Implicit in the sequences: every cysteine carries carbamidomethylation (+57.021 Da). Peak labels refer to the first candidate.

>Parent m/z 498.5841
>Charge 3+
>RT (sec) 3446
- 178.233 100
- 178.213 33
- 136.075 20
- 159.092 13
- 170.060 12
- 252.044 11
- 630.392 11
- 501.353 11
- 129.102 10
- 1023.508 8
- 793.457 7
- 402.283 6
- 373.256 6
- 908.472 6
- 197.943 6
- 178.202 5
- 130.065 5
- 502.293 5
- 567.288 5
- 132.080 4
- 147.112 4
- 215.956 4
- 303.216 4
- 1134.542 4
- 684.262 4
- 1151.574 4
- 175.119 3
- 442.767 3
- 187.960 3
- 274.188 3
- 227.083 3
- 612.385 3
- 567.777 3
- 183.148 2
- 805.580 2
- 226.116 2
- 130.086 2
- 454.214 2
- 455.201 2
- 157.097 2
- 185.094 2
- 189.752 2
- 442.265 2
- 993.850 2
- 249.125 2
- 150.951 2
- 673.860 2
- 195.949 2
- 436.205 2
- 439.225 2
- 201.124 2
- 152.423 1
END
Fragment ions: 147.11 is y(1); 303.22 is y(2); 402.28 is y(3); 501.35 is y(4); 630.39 is y(5); 793.46 is y(6); 908.47 is y(7); 1023.51 is y(8); 1151.57 is y(9); 129.10 is y(1)-H2O; 130.09 is y(1)-NH3; 612.39 is y(5)-H2O; 1134.54 is y(9)-NH3; 567.29 is y(9)-H2O++; 567.78 is y(9)-NH3++; 454.21 is b(4)-NH3; 684.26 is b(6)-NH3; 136.08 is immonium Y; 159.09 is immonium W
Interpretation: WGVQDDYEVVRK [0.99]
Chemical formula: C67H100N18O21
Theoretical neutral mass: 1492.7310 Da
Precursor mass error: -0.4 ppm
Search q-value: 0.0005
Neutral mass: 1492.730 Da

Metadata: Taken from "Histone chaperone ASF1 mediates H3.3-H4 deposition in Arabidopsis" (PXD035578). The sample was taken from Arabidopsis thaliana. Recorded for this sample: strain: Col-0; method: IP-MS, 140 min gradient, Orbitrap. The peptides come from proteins digested with trypsin. Ion dissociation was performed by HCD.